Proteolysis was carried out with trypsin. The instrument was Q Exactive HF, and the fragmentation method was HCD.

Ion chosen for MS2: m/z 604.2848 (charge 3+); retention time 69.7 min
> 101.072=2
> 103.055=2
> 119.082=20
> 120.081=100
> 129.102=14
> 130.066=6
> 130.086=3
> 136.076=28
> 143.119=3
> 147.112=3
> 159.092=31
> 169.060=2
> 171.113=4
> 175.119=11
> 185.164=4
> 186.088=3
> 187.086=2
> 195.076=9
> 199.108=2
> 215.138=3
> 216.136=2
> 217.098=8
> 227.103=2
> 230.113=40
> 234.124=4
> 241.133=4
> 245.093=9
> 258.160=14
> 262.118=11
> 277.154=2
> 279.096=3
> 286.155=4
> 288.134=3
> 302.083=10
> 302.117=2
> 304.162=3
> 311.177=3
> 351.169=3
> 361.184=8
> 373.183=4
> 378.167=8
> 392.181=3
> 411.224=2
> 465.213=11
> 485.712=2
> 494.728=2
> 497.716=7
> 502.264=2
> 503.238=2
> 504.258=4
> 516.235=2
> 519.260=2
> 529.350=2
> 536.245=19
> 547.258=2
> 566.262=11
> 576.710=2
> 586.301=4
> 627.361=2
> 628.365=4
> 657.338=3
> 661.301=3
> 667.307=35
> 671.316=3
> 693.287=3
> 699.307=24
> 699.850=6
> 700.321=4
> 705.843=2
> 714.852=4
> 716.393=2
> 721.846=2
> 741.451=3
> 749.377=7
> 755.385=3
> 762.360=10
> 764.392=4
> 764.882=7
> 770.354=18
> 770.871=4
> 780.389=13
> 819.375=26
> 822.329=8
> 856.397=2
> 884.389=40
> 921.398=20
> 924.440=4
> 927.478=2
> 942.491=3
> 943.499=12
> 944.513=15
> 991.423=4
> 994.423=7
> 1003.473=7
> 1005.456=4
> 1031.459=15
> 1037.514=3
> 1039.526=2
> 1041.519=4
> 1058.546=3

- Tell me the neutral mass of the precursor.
  1809.833 Da, the result of (m/z minus 1.00728) times 3.

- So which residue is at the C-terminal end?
  Lysine [K].

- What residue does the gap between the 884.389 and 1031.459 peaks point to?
  With a residue mass of 147.068, phenylalanine (F) matches the gap of 147.070.

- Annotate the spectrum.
  y1 +K = 147.112; y3 +M(+15.99)G = 351.169; y4 +N = 465.213; y5 +T = 566.262; y6 +T = 667.307; y7 +L = 780.389; y8 +F = 927.478; y9 +N = 1041.519; b2 +RT = 258.160; b3 +D = 373.183; b4 +Y = 536.245; b5 +Y = 699.307; b6 +A = 770.354; b7 +N = 884.389; b8 +F = 1031.459; b8(2+) = 516.235; y1-H2O = 129.102; y1-NH3 = 130.086; y5-CH4SO = 502.264; y7-CH4SO = 716.393; y14-NH3(2+) = 819.375; b2-NH3 = 241.133; b12-H2O(2+) = 721.846; a5 = 671.316; a7 = 856.397; internal AN = 186.088; internal LT = 215.138; internal NF-CO = 234.124; internal NF = 262.118; internal DY = 279.096; F immonium = 120.081; Y immonium = 136.076

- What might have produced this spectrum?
  1. RTDYYANFLTTNM(+15.99)GK: confident, 99%

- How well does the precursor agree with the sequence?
  The mass error is -1.7 ppm, as the calculated m/z is 604.2858.

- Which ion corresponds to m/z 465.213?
  m/z 465.213: y4, the last 4 residues (NMGK), charge 1+.

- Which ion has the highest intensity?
  Peak at m/z 120.081, assigned F immonium: the immonium ion of phenylalanine.

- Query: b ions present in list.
  b2, b3, b4, b5, b6, b7 and b8.